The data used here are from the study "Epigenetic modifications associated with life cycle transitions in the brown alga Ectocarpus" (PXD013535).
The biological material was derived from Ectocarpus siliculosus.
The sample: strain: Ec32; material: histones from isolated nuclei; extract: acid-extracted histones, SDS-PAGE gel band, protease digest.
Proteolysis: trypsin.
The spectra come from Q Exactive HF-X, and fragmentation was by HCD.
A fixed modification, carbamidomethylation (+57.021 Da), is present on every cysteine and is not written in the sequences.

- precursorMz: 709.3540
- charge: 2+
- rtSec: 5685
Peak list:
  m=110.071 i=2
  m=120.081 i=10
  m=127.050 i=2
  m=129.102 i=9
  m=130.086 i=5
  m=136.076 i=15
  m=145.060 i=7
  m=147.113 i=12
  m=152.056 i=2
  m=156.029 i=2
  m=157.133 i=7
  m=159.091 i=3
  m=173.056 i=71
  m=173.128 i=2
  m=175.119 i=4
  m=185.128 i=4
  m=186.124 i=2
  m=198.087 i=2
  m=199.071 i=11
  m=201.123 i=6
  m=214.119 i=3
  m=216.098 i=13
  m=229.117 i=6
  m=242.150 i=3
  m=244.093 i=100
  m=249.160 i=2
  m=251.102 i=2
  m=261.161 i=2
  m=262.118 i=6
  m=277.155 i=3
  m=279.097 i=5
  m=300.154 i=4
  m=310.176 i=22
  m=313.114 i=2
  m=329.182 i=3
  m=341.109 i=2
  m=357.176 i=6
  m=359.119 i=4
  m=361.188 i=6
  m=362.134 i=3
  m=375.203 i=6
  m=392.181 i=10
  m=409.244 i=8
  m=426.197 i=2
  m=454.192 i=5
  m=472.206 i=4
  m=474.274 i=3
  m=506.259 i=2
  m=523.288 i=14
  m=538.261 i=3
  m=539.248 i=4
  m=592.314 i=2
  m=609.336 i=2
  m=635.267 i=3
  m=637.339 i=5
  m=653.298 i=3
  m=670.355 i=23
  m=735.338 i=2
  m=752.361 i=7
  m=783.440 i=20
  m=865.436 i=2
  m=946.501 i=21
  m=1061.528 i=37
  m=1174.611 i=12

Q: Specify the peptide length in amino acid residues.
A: It contains 12 residues.

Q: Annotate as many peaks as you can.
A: imm F (120.081), y1-H2O (129.102), y1-NH3 (130.086), imm Y (136.076), a2 (145.060), y1 (147.113), int. AL-CO (157.133), b2 (173.056), int. AL (185.128), int. NV-CO (186.124), int. LD-CO (201.123), int. NV (214.119), a3 (216.098), int. LD (229.117), int. GAL (242.150), b3 (244.093), int. YL-CO (249.160), int. DY-CO (251.102), int. LF (261.161), int. FN (262.118), int. YL (277.155), int. DY (279.097), int. ALD (300.154), y2 (310.176), a4 (329.182), b4 (357.176), int. FNV (361.188), int. LFN (375.203), int. LDY (392.181), y3 (409.244), b5-H2O (454.192), b5 (472.206), int. LFNV (474.274), y4-NH3 (506.259), y4 (523.288), int. DYLF (539.248), b6 (635.267), y5 (670.355), y6 (783.440), y7 (946.501), y8 (1061.528), y9 (1174.611)

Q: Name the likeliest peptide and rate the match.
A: {"DGALDYLFNVYK": "secure"}

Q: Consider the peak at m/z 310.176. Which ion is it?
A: For m/z 310.176, the assignment is y2: the last 2 residues (YK), charge 1+.

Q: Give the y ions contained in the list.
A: y1, y2, y3, y4, y5, y6, y7, y8 and y9.

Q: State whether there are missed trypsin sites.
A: No, none.

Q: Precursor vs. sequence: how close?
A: The error is +0.6 ppm relative to the theoretical m/z of 709.3535.